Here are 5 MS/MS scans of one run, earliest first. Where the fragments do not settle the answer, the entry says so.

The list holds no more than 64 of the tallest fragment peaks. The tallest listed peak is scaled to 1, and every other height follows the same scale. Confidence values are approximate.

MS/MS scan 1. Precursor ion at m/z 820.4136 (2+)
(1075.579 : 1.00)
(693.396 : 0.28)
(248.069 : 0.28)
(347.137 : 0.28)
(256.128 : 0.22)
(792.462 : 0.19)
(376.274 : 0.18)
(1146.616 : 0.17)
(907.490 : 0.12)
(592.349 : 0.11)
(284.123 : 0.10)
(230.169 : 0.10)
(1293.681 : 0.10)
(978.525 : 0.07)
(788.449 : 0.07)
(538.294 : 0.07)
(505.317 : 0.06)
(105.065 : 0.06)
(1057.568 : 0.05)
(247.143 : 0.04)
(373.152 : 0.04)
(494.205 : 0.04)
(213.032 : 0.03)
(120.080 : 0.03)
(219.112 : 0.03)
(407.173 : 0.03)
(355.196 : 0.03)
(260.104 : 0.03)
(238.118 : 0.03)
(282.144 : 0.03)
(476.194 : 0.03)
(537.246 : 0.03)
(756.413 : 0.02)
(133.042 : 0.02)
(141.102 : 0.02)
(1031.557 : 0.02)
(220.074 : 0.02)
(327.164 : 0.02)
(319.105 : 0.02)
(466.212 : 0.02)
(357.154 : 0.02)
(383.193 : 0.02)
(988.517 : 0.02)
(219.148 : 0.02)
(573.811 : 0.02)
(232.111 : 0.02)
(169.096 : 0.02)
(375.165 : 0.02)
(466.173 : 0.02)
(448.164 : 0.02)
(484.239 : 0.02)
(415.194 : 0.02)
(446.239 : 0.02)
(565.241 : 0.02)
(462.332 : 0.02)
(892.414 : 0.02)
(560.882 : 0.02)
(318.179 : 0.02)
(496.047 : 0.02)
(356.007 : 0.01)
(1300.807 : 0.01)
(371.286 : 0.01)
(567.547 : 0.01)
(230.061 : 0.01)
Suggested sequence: SC[Carbamidomethyl]VFAPADVTSEK[TMT6plex]
Estimated confidence: secure
Lower-ranked matches: n/a
Modified residues: carbamidomethylation on C2 and a TMT 6/10/11-plex tag on K13
Calculated monoisotopic mass: 1638.8126 Da
Precursor mass error: +0.0 ppm
Share of listed intensity explained: 81%
Organism: Felis catus
Peak identities:
| m/z | ion |
|---|---|
| 120.08 | immonium F |
| 133.04 | immonium C(cam) |
| 141.10 | internal-AP-CO |
| 169.10 | internal-AP |
| 219.11 | internal-FA |
| 219.15 | internal-VF-CO |
| 220.07 | a2 |
| 230.06 | b2-H2O |
| 230.17 | intact tag |
| 232.11 | internal-C[Carbamidomethyl]V-CO |
| 247.14 | internal-VF |
| 248.07 | b2 |
| 260.10 | internal-C[Carbamidomethyl]V |
| 284.12 | internal-PAD |
| 318.18 | internal-VFA |
| 347.14 | b3 |
| 376.27 | y1 |
| 383.19 | internal-PADV |
| 407.17 | internal-C[Carbamidomethyl]VF |
| 466.21 | a4 |
| 476.19 | b4-H2O |
| 484.24 | internal-PADVT |
| 494.21 | b4 |
| 505.32 | y2 |
| 537.25 | a5 |
| 538.29 | y8(2+) |
| 565.24 | b5 |
| 573.81 | y9(2+) |
| 592.35 | y3 |
| 693.40 | y4 |
| 792.46 | y5 |
| 907.49 | y6 |
| 978.53 | y7 |
| 1057.57 | y8-H2O |
| 1075.58 | y8 |
| 1146.62 | y9 |
| 1293.68 | y10 |

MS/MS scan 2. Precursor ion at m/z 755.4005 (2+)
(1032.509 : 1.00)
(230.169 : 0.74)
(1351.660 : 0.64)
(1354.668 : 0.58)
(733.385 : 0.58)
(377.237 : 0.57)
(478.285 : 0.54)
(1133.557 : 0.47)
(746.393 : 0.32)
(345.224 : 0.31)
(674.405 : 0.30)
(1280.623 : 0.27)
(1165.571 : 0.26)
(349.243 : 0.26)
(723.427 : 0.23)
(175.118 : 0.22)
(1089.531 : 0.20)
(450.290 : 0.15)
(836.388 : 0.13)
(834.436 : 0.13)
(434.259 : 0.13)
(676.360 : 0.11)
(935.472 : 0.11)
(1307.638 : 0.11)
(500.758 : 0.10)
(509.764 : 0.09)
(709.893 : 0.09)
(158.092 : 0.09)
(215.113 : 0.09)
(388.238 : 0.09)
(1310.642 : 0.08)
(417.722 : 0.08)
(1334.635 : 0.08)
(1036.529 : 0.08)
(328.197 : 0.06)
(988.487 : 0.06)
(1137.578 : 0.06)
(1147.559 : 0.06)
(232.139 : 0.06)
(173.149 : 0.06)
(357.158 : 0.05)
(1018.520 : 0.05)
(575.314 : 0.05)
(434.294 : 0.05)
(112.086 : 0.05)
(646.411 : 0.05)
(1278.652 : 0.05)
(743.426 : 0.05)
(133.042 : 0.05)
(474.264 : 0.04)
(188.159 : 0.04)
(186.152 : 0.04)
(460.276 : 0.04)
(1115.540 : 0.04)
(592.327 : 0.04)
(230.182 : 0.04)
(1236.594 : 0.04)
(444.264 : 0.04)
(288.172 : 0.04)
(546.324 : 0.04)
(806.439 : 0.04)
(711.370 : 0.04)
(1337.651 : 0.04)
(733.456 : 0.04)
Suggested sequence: [TMT6plex]-FTPVC[Carbamidomethyl]TTELGR
Estimated confidence: secure
Lower-ranked matches: n/a
Modified residues: a TMT 6/10/11-plex tag on the N-terminus and carbamidomethylation on C5
Calculated monoisotopic mass: 1508.7860 Da
Precursor mass error: +0.3 ppm
Share of listed intensity explained: 61%
Organism: Felis catus
Peak identities:
| m/z | ion |
|---|---|
| 112.09 | immonium R-NH3 |
| 133.04 | immonium C(cam) |
| 158.09 | y1-NH3 |
| 175.12 | y1 |
| 215.11 | y2-NH3 |
| 230.17 | intact tag |
| 232.14 | y2 |
| 328.20 | y3-NH3 |
| 345.22 | y3 |
| 349.24 | a1 |
| 357.16 | internal-PVC[Carbamidomethyl] |
| 377.24 | b1 |
| 450.29 | a2 |
| 460.28 | b2-H2O |
| 474.26 | y4 |
| 478.29 | b2 |
| 575.31 | y5 |
| 646.41 | a4 |
| 674.41 | b4 |
| 676.36 | y6 |
| 746.39 | precursor-H2O(2+) |
| 806.44 | a5 |
| 834.44 | b5 |
| 836.39 | y7 |
| 1018.52 | b7-H2O |
| 1032.51 | y9 |
| 1036.53 | b7 |
| 1115.54 | y10-H2O |
| 1133.56 | y10 |
| 1137.58 | a8 |
| 1147.56 | b8-H2O |
| 1165.57 | b8 |
| 1278.65 | b9 |

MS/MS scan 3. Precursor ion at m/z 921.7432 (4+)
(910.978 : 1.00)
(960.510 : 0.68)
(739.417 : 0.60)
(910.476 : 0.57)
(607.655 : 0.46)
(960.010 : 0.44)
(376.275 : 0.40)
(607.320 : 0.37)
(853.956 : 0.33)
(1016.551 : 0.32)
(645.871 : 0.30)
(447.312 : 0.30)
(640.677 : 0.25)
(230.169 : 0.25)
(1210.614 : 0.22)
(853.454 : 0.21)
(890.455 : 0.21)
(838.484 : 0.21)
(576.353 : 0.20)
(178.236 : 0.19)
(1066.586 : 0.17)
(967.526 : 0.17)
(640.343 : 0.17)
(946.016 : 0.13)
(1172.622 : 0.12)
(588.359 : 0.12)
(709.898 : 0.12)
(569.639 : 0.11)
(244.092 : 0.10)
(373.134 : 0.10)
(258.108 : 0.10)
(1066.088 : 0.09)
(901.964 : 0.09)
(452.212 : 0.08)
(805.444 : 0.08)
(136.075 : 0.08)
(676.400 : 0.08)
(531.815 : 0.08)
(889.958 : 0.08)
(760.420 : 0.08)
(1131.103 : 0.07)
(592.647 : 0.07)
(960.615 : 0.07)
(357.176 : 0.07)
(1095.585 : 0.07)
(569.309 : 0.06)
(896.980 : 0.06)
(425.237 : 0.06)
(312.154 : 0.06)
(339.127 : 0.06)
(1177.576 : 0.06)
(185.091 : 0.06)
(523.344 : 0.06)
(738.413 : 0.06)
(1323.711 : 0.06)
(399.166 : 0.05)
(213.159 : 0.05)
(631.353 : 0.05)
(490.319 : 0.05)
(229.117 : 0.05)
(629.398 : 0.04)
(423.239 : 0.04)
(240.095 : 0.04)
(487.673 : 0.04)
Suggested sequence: [TMT6plex]-LERPVTHIDQTGENVLVETLN[Deamidated]QEVYEAK[TMT6plex]
Estimated confidence: uncertain
Lower-ranked matches: n/a
Peak identities:
| m/z | ion |
|---|---|
| 136.08 | immonium Y |
| 213.16 | internal-VL |
| 229.12 | internal-ID |
| 230.17 | intact tag |
| 240.10 | internal-QE-H2O |
| 244.09 | internal-DQ |
| 258.11 | internal-QE |
| 357.18 | internal-IDQ |
| 373.13 | internal-N[Deamidated]QE |
| 376.28 | y1 |
| 447.31 | y2 |
| 531.82 | b7(2+) |
| 569.31 | b13(3+) |
| 569.64 | b13(3+) M+1 |
| 576.35 | y3 |
| 588.36 | b8(2+) |
| 607.32 | b14(3+) |
| 607.66 | b14(3+) M+1 |
| 640.34 | b15(3+) |
| 640.68 | b15(3+) M+1 |
| 645.87 | b9(2+) |
| 709.90 | b10(2+) |
| 739.42 | y4 |
| 760.42 | b11(2+) |
| 838.48 | y5 |
| 853.45 | b13(2+) |
| 853.96 | b13(2+) M+1 |
| 901.96 | b14-NH3(2+) |
| 910.48 | b14(2+) |
| 910.98 | b14(2+) M+1 |
| 960.01 | b15(2+) |
| 960.51 | b15(2+) M+1 |
| 967.53 | y6 |
| 1016.55 | b16(2+) |
| 1066.09 | b17(2+) |
| 1066.59 | b17(2+) M+1 |
| 1095.59 | y7 |
| 1172.62 | b19-NH3(2+) |
| 1210.61 | y8 |

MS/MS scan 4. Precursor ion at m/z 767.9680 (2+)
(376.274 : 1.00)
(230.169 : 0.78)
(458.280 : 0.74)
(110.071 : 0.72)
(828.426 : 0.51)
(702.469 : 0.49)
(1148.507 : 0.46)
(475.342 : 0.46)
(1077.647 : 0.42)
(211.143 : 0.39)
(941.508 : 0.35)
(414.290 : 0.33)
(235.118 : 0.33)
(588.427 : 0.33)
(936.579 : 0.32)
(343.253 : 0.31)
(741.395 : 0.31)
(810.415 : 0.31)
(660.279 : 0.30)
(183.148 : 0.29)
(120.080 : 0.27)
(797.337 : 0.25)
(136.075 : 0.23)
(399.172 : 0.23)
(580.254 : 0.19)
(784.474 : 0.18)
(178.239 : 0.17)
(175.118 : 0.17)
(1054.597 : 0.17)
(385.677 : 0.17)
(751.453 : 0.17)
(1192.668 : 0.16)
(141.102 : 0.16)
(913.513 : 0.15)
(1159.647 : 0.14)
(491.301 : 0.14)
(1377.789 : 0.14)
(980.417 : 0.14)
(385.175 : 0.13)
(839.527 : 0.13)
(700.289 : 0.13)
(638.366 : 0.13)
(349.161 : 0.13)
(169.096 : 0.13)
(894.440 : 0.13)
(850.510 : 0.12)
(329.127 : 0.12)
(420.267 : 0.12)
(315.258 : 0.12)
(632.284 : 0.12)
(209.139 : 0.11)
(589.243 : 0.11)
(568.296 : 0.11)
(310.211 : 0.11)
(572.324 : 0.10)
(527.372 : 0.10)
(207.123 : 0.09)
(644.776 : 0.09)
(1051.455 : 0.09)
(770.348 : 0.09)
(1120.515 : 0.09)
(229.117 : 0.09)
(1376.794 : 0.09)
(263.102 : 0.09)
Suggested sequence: [TMT6plex]-LN[Deamidated]NLVLFDK[TMT6plex]
Estimated confidence: secure
Lower-ranked matches: n/a
Modified residues: a TMT 6/10/11-plex tag on the N-terminus, deamidation on N2 and a TMT 6/10/11-plex tag on K9
Calculated monoisotopic mass: 1533.9172 Da
Precursor mass error: +2.7 ppm
Share of listed intensity explained: 30%
Peak identities:
| m/z | ion |
|---|---|
| 120.08 | immonium F |
| 230.17 | intact tag |
| 315.26 | a1 |
| 343.25 | b1 |
| 376.27 | y1 |
| 458.28 | b2 |
| 491.30 | y2 |
| 572.32 | b3 |
| 638.37 | y3 |
| 751.45 | y4 |
| 784.47 | b5 |
| 1077.65 | y7 |
| 1159.65 | b8 |
| 1192.67 | y8 |

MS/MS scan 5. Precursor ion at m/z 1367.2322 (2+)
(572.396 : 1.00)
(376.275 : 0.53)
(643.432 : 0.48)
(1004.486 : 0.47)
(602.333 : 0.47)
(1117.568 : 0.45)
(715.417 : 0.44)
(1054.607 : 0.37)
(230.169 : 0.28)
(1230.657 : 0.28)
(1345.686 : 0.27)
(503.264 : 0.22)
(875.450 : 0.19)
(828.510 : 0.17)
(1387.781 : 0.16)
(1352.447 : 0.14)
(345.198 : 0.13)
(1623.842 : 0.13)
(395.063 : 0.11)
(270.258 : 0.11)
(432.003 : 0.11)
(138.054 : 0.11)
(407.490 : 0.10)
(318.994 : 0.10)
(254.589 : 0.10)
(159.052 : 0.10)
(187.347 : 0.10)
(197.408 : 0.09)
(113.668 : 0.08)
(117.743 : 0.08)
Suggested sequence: [TMT6plex]-DGTVLC[Carbamidomethyl]ELIN[Deamidated]GLYPEGQAPVK[TMT6plex] via the M+1 peak
Estimated confidence: probable
Lower-ranked matches: n/a
Modified residues: a TMT 6/10/11-plex tag on the N-terminus, carbamidomethylation on C6, deamidation on N10 and a TMT 6/10/11-plex tag on K21
Calculated monoisotopic mass: 2731.4508 Da
Share of listed intensity explained: 80%
Organism: Felis catus
Peak identities:
| m/z | ion |
|---|---|
| 230.17 | intact tag |
| 345.20 | b1 |
| 376.28 | y1 |
| 503.26 | b3 |
| 572.40 | y3 |
| 602.33 | b4 |
| 643.43 | y4 |
| 715.42 | b5 |
| 828.51 | y6 |
| 875.45 | b6 |
| 1004.49 | b7 |
| 1054.61 | y8 |
| 1117.57 | b8 |
| 1230.66 | b9 |
| 1345.69 | b10 |
| 1387.78 | y11 |

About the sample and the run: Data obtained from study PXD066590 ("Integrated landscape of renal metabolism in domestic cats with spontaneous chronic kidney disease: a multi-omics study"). Derived from Felis catus. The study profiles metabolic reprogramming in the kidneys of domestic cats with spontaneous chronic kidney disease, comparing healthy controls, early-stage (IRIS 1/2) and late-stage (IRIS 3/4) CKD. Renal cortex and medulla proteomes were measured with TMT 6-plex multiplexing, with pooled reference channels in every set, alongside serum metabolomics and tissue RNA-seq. Conditions of this sample: material: kidney cortex. Digestion of the proteins employed trypsin. Instrument used: Orbitrap Fusion Lumos.